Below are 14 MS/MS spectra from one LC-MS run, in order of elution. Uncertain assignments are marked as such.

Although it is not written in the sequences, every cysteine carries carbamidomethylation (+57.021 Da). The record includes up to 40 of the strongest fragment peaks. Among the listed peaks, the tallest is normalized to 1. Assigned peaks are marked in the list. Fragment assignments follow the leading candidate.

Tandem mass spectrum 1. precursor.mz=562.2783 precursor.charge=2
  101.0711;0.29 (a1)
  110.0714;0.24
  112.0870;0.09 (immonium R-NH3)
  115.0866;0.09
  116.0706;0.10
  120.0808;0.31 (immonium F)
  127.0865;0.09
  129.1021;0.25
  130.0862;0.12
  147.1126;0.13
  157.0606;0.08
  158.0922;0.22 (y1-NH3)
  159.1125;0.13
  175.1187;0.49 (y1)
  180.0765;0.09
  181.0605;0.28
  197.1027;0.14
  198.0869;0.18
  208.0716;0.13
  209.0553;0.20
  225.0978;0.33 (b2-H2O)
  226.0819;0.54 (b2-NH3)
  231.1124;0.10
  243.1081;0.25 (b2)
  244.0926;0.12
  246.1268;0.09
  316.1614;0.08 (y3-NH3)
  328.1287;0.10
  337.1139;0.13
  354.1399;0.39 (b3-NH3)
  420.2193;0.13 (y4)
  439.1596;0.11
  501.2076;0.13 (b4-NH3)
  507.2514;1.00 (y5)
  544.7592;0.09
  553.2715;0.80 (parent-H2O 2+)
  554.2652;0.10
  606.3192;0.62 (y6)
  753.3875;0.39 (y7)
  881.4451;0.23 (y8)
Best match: QNQFVSSSAR, probability 99%
Formula: C46H74N16O17; Explained intensity: 67%

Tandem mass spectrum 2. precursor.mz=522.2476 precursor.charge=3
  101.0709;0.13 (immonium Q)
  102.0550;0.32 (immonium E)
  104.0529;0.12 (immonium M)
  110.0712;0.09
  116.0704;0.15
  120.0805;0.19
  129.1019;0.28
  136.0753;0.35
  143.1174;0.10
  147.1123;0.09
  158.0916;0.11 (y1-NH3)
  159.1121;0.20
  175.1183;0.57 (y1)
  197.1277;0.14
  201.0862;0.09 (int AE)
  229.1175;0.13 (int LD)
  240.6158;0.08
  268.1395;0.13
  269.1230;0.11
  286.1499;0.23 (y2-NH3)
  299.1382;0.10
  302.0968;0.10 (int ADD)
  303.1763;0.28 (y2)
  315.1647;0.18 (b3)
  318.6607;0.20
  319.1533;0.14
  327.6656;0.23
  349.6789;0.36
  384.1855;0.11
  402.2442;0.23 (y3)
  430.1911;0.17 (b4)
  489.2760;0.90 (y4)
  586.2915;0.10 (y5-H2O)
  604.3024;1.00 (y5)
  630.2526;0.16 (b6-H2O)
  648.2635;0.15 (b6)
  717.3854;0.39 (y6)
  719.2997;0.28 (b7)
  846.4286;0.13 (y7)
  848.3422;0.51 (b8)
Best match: KADDMSAELDSVQR, probability 99%
Formula: C62H105N19O26S; Explained intensity: 67%

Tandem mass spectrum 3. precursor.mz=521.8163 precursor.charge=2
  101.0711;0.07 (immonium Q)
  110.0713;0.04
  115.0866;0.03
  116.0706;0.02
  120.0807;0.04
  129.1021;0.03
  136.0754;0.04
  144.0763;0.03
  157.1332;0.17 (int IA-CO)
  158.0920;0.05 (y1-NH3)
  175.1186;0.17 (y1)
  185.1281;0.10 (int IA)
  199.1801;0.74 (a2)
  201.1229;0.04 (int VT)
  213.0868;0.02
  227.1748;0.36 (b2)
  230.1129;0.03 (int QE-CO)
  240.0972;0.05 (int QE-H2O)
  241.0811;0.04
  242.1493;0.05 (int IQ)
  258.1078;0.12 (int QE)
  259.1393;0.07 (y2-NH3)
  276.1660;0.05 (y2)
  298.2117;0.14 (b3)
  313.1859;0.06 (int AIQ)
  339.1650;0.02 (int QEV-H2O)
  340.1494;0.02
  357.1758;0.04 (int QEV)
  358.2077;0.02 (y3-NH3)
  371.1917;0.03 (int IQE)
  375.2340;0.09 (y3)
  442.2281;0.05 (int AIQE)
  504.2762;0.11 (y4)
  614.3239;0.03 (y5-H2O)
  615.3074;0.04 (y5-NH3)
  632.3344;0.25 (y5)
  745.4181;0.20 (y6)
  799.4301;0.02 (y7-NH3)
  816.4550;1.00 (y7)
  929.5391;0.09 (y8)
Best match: IIAIQEVTR, probability 99%
Formula: C46H83N13O14; Explained intensity: 93%

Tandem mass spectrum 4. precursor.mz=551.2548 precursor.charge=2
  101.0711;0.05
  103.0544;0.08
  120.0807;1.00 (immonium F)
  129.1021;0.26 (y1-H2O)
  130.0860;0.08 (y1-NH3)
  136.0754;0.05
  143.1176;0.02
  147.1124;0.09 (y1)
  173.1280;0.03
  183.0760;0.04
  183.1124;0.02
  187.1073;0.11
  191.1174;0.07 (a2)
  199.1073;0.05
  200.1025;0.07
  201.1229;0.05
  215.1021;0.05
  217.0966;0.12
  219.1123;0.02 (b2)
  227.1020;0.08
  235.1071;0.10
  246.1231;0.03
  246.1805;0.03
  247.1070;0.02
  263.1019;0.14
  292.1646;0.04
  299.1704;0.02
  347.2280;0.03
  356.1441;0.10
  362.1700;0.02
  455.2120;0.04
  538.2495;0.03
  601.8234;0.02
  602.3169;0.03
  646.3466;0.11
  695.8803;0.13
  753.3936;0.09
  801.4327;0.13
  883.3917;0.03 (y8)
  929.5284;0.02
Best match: FAGDSWGSFK, probability 60%

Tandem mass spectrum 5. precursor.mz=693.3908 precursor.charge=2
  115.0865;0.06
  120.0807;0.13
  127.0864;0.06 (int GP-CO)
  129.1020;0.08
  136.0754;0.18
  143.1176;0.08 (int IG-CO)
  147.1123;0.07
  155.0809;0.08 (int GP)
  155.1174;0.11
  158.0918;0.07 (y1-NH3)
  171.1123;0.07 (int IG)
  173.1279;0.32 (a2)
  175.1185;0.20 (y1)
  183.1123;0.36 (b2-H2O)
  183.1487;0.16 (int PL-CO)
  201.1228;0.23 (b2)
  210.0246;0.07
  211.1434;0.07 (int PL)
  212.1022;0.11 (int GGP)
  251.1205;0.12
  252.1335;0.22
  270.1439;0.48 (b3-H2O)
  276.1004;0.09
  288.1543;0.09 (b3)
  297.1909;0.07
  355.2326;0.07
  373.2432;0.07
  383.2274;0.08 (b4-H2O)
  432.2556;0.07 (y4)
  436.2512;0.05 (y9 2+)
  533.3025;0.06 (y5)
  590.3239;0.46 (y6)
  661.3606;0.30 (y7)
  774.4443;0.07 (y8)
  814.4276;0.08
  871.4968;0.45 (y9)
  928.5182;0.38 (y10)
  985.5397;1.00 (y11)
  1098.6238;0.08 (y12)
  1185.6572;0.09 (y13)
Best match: ISSIGGPLAGTSGLR, probability 99%
Formula: C59H104N18O20; Explained intensity: 80%

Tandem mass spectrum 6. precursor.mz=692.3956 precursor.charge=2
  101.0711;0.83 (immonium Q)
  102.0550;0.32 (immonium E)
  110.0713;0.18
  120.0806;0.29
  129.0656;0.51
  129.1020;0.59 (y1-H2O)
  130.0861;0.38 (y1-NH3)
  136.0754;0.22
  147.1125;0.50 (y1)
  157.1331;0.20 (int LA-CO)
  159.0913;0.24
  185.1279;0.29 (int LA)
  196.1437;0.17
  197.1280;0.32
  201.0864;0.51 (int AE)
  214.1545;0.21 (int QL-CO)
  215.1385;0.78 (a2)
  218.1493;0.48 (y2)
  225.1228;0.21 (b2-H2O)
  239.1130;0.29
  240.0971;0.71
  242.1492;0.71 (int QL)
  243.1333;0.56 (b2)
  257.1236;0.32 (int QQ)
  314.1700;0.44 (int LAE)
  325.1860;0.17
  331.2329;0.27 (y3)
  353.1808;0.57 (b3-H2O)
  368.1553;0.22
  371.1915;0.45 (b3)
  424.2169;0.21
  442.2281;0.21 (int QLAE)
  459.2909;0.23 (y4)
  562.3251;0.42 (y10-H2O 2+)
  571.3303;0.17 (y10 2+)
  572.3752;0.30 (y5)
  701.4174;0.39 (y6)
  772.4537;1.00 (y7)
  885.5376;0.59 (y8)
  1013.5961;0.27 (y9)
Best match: LEQQLAELQIAK, probability 99%
Formula: C61H106N16O20; Explained intensity: 78%

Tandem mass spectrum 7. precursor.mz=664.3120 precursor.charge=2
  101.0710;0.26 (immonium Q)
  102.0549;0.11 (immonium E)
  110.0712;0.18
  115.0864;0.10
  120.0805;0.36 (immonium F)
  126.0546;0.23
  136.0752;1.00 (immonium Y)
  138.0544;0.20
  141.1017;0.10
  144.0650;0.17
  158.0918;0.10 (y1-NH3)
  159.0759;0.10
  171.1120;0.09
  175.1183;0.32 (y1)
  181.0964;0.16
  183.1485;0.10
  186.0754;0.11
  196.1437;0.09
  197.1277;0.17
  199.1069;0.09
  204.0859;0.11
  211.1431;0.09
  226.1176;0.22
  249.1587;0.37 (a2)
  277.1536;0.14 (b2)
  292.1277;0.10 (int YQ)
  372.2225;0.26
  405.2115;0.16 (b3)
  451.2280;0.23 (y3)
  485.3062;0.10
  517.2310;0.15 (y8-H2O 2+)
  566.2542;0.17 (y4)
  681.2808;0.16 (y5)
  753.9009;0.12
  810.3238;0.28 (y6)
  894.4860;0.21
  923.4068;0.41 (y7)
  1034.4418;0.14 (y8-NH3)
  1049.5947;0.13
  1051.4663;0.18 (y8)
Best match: LYQLEDDFER, probability 99%
Formula: C59H86N14O21; Explained intensity: 60%

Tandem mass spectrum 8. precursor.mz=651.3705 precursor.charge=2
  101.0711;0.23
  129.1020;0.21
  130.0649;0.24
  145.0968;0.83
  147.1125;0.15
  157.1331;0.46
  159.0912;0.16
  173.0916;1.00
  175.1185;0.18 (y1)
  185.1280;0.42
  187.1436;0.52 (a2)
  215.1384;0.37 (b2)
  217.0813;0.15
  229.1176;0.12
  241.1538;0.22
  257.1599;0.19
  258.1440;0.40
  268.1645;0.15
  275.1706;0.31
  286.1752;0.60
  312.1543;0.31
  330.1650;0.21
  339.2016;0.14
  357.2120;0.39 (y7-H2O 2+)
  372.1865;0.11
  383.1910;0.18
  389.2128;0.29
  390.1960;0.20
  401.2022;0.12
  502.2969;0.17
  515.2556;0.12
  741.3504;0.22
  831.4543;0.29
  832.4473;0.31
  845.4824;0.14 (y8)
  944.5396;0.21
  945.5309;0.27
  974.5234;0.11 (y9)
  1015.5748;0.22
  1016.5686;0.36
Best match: TLLENTAITLGR, probability 35%; TLLENTAITIGR, probability 35%
Probably mixed in: TAIAIDTIINQK [z=2] - 147.1125 [y1]; 173.0916 [b2]; 275.1706 [y2]; 286.1752 [b3]; 389.2128 [y3]; 502.2969 [y4]; 831.4543 [y7]; 944.5396 [y8]; 1015.5748 [y9]

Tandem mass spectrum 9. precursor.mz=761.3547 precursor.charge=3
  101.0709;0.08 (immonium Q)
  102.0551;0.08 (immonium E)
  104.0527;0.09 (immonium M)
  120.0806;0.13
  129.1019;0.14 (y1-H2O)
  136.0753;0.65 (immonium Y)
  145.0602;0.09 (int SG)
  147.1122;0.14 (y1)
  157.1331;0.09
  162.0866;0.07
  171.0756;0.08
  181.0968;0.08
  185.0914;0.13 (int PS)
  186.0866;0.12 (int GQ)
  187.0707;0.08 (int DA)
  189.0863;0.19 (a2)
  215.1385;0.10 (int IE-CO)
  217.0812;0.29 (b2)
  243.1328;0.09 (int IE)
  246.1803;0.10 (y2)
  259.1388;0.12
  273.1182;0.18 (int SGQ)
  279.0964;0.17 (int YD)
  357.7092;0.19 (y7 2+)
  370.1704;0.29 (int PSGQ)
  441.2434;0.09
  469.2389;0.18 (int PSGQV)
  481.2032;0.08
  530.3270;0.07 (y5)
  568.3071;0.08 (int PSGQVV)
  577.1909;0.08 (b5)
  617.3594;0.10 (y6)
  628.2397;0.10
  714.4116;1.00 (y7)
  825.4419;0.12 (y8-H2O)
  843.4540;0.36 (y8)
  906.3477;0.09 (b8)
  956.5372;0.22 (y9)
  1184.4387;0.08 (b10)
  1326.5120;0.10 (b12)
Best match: SEMNDTDLYDAAIEPSGQVVK, probability 99%
Formula: C96H152N24O38S; Explained intensity: 87%

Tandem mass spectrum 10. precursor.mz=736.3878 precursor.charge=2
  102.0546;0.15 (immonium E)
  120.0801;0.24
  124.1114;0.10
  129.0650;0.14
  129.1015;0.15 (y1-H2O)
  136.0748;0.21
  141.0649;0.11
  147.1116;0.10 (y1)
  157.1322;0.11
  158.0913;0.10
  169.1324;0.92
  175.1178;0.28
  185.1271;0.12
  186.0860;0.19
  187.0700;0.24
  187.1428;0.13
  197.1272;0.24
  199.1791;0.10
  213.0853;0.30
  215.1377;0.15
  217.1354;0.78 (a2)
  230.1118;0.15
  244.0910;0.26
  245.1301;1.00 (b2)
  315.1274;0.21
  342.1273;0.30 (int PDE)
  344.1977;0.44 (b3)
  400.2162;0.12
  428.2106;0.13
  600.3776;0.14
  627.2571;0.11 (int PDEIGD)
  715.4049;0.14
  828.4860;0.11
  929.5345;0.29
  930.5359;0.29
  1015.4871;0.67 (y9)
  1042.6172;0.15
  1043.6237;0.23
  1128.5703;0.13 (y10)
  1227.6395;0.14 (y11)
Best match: LMVLPDEIGDLEK, probability 90%
Formula: C65H110N14O22S; Explained intensity: 40%
Probably mixed in: AGGEIITLDQLALR [z=2] - 129.0650 [b2]; 175.1178 [y1]; 186.0860 [b3]; 315.1274 [b4]; 428.2106 [b5]; 600.3776 [y5]; 715.4049 [y6]; 828.4860 [y7]; 929.5345 [y8]; 1042.6172 [y9]

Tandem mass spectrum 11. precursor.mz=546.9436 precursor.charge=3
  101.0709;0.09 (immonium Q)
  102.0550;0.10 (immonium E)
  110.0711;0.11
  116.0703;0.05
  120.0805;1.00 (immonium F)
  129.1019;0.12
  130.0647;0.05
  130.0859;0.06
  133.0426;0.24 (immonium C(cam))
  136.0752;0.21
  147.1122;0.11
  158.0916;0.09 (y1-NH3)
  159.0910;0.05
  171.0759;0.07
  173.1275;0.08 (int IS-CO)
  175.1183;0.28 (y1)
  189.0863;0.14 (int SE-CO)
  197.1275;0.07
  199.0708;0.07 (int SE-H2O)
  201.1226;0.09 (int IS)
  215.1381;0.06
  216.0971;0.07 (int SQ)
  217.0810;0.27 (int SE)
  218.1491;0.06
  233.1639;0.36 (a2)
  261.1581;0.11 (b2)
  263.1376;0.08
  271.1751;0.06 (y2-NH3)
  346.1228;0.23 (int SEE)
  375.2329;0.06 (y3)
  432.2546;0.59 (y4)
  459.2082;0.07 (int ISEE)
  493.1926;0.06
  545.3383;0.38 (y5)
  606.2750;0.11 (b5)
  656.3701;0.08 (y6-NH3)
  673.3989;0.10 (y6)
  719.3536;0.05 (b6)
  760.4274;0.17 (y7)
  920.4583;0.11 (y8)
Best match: FISEEICSQLGSLR, probability 99%
Formula: C70H115N19O24S; Explained intensity: 81%

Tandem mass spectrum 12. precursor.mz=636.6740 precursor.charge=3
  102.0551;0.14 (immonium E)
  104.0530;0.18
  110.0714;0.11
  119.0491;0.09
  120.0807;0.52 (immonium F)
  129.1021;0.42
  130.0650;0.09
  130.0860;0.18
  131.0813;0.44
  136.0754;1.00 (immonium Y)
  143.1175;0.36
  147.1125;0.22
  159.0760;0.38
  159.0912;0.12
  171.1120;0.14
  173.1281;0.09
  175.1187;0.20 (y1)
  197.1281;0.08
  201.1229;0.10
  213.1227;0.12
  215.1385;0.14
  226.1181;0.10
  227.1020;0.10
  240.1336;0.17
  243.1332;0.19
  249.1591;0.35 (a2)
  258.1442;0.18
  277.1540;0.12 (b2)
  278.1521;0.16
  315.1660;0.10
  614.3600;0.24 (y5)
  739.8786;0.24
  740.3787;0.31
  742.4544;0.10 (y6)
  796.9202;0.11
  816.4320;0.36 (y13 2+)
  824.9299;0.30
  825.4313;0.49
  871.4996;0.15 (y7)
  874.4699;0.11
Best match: YLEELEFIEKPQTLR, probability 90%
Formula: C88H138N20O27; Explained intensity: 35%

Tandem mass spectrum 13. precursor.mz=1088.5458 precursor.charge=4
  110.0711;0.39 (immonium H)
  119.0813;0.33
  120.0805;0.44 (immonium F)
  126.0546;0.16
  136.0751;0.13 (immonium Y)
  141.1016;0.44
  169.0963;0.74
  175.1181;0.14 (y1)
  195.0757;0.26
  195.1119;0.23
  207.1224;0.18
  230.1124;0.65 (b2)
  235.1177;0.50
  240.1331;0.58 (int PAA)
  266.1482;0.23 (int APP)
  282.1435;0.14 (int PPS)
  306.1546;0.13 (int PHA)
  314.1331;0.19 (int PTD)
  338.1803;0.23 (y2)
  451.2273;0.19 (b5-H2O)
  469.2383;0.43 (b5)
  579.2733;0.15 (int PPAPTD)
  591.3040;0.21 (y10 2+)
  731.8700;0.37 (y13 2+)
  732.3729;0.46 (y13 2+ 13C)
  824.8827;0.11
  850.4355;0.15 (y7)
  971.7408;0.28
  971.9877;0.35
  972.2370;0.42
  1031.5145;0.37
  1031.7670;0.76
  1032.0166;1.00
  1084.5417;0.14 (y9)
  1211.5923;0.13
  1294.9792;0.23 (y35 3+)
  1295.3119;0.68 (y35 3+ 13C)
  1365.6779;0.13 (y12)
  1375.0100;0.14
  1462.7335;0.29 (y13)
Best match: TQPAAPPAPTDLTEEQSFPHAIEISFLPPSPPHGVINEYR, probability 60%

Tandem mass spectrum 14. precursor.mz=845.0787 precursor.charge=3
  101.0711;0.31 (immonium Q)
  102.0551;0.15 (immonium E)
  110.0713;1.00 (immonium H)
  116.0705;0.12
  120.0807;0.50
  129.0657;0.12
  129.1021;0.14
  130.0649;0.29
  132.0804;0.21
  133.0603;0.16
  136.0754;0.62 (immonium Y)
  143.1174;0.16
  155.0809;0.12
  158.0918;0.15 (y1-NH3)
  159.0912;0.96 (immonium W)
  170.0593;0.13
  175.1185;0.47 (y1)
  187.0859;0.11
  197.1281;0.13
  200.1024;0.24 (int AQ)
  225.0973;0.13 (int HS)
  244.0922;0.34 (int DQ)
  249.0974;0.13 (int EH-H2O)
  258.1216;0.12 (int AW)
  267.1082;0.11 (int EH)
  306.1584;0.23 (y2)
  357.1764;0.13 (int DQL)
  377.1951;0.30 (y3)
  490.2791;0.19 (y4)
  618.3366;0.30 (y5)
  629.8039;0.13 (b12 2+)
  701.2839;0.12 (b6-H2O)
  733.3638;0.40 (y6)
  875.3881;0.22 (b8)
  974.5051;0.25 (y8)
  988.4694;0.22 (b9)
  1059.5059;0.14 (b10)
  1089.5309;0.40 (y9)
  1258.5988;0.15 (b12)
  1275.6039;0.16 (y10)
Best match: YTEHSTVGLAQAWDQLDQLAMR, probability 99%
Formula: C110H169N31O36S; Explained intensity: 79%

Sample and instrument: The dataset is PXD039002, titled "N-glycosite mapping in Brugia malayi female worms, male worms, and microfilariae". The specimen is from Brugia malayi. Recorded for this sample: material: microfilariae; time: microfilariae; treatment: PNGase F deglycosylation in 18O water; extract: total tryptic peptides (no enrichment). The peptides come from proteins digested with trypsin. MS instrument: Q Exactive | fragmentation: HCD.